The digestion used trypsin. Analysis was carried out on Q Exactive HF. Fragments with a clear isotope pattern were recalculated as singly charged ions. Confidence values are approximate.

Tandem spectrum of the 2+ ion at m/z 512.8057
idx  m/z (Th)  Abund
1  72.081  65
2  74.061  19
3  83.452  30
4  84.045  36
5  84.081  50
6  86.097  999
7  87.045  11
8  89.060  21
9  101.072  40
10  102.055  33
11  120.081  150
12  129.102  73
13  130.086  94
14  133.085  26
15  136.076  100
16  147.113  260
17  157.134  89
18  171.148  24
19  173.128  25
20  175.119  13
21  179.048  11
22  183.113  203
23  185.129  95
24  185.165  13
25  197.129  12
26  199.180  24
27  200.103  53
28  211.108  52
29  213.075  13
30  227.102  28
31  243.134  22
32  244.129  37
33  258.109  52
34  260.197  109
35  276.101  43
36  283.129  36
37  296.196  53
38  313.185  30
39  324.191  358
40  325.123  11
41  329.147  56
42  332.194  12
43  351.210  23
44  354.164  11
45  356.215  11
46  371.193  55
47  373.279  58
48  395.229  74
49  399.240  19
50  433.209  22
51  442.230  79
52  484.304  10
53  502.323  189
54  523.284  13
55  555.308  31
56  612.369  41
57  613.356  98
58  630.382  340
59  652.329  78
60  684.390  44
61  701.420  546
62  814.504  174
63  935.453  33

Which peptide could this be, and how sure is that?
(pyro)-QVLAQELIK - 0.99

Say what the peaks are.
{"y1": 147.113, "y2": 260.197, "y3": 373.279, "y4": 502.323, "y5": 630.382, "y6": 701.420, "y6++": 351.210, "y7": 814.504, "b2": 211.108, "b3": 324.191, "b4": 395.229, "b5": 523.284, "b6": 652.329, "y1-H2O": 129.102, "y1-NH3": 130.086, "y5-H2O": 612.369, "y5-NH3": 613.356, "y6-NH3": 684.390, "y7-NH3++": 399.240, "a1": 84.045, "a2": 183.113, "a3": 296.196, "internal LA-CO": 157.134, "internal LA": 185.129, "internal AQ": 200.103, "internal EL": 243.134, "internal QE": 258.109, "internal LAQ": 313.185, "internal AQE": 329.147, "internal ELI": 356.215, "internal QEL": 371.193, "internal LAQE": 442.230, "imm(V)": 72.081, "imm(K-NH3)": 84.081, "imm(L/I)": 86.097, "imm(Q)": 101.072, "imm(E)": 102.055}